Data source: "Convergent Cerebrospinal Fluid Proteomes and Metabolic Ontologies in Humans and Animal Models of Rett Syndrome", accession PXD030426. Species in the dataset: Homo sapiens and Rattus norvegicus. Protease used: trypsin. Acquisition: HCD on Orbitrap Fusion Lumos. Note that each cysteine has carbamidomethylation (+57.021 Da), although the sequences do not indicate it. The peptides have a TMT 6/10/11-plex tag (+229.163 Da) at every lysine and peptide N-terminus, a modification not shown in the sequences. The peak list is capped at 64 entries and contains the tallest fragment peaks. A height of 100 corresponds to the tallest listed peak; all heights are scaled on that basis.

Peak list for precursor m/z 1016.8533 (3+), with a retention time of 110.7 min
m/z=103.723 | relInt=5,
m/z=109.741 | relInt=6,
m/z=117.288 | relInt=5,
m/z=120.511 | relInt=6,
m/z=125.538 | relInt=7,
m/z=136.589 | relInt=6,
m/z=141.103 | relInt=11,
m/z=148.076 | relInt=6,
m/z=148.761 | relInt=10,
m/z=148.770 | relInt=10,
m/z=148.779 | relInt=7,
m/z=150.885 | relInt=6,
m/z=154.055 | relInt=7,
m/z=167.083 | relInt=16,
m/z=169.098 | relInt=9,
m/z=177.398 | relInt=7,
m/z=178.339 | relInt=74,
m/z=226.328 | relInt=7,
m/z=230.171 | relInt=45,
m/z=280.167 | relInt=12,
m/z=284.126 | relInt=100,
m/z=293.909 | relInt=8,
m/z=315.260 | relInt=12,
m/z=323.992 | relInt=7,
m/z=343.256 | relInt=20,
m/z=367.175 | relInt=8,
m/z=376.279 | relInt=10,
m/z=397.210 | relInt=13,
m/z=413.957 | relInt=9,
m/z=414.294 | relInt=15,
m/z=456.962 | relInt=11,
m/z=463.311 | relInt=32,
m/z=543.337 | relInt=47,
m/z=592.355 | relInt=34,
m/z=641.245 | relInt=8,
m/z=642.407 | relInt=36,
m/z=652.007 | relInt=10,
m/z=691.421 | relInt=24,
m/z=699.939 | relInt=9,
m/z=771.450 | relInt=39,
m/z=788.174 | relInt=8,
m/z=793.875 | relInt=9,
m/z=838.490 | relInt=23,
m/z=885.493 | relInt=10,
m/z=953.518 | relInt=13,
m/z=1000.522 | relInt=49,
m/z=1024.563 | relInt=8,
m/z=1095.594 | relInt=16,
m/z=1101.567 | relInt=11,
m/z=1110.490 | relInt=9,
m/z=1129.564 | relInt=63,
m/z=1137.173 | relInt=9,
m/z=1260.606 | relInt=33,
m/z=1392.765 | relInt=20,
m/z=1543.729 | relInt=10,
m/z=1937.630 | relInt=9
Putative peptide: IAEVENDEMPADLPSLAADFVESK
Chance of being right: 99%
Modified residues: only the fixed ones; Molecular formula: C128[13C]8H216N28[15N]2O46S; Precursor mass error: -1.1 ppm; Bonds covered: 19 of 23; From protein: Albumin (ALB, P02768); Location: 314-337; Protein's organism: Homo sapiens; Neutral mass: 3047.538 Da; Termini: one end was not made by the enzyme
What each peak is: 141.103 [int(PA-CO)] | 169.098 [int(PA)] | 230.171 [tag ion] | 284.126 [int(PAD)] | 315.260 [a1] | 343.256 [b1] | 376.279 [y1] | 397.210 [int(PADL)] | 414.294 [b2] | 463.311 [y2] | 543.337 [b3] | 592.355 [y3] | 642.407 [b4] | 691.421 [y4] | 771.450 [b5] | 838.490 [y5] | 885.493 [b6] | 953.518 [y6] | 1000.522 [b7] | 1024.563 [y7] | 1095.594 [y8] | 1101.567 [a8] | 1129.564 [b8] | 1260.606 [b9] | 1392.765 [y11] | 1543.729 [b12]